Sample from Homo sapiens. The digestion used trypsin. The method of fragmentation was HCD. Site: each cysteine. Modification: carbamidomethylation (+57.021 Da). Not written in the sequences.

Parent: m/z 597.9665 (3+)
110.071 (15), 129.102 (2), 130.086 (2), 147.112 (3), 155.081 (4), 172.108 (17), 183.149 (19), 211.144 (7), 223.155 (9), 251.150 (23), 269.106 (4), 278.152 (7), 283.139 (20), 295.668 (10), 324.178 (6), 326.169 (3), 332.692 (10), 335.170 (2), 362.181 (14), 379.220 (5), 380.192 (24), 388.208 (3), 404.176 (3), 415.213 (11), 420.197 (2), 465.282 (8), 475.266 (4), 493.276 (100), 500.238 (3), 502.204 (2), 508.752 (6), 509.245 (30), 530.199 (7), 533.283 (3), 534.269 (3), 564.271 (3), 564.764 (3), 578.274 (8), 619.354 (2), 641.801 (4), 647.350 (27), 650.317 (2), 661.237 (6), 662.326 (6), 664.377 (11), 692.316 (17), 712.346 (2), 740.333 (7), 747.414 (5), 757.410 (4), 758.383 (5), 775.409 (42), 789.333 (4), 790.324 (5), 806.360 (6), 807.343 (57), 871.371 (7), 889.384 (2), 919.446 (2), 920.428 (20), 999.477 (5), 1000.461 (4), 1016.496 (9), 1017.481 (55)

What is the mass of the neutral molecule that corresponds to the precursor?
1790.878 Da, from (m/z − 1.00728) × 3.

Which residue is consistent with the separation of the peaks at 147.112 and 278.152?
A difference of 131.040 is observed; it matches methionine (M), residue mass 131.040.

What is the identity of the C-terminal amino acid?
Lysine, written K.

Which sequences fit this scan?
HLELPGQPLN(deam)NYHMK
Confidence: probable, 95%

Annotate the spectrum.
493.276  b4
807.343  y6
1017.481  y8
775.409  b7
509.245  y8^2
647.350  b6
380.192  b3
251.150  b2
920.428  y7
283.139  int(PGQ)
183.149  int(LP-28)
692.316  y5
110.071  imm. H
362.181  b3-18
415.213  y3
295.668  b5^2
223.155  a2
465.282  a4
578.274  y4
740.333  int(PLN(deam)NYH)
278.152  y2
211.144  int(LP)
530.199  int(N(deam)NYH)
324.178  b6^2
747.414  a7
758.383  b7-17
790.324  y6-17
1000.461  y8-17
155.081  int(PG)
269.106  int(HM)
641.801  y11-17^2
475.266  b4-18
326.169  int(PLN(deam))
404.176  y6^2
147.112  y1
388.208  b7^2
564.764  y9-17^2
619.354  a6
129.102  y1-18
130.086  y1-17

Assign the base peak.
The annotation at m/z 493.276 is b4, which stands for the first 4 residues (HLEL), charge 1+.